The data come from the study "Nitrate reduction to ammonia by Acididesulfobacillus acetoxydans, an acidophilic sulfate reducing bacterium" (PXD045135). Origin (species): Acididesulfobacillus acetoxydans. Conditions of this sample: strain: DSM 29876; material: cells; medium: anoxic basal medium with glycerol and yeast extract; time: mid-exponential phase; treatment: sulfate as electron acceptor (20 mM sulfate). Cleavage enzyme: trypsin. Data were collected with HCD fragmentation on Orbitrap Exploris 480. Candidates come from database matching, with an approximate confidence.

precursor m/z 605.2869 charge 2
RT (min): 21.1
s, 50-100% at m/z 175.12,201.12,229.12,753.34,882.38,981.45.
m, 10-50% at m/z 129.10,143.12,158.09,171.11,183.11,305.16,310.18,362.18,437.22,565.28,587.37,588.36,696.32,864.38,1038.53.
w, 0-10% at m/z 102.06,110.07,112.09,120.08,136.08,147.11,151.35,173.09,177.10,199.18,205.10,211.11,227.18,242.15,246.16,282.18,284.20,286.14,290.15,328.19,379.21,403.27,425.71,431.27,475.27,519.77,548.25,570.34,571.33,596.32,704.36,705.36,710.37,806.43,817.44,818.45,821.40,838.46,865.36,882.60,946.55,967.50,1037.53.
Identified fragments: 753.34 y6; 882.38 y7; 201.12 a2; 981.45 y8; 229.12 b2; 175.12 y1; 565.28 y4; 696.32 y5; 437.22 y3; 158.09 y1-NH3; 864.38 y7-H2O; 310.18 b3-H2O; 211.11 b2-H2O; 865.36 y7-NH3; 102.06 a1; 290.15 y2; 286.14 internal VEG; 548.25 y4-NH3; 120.08 immonium F; 112.09 immonium R-NH3; 328.19 b3
Candidate: EVVEGMQFDR (0.99)
Theoretical neutral mass: 1208.5496 Da
Precursor mass error: +8.0 ppm
Intensity explained: 60%
Cleavages seen: 8 of 9
Observed mass: 1208.559 Da
Termini: one end was not made by the enzyme
Order not shown by the fragments: E1-V2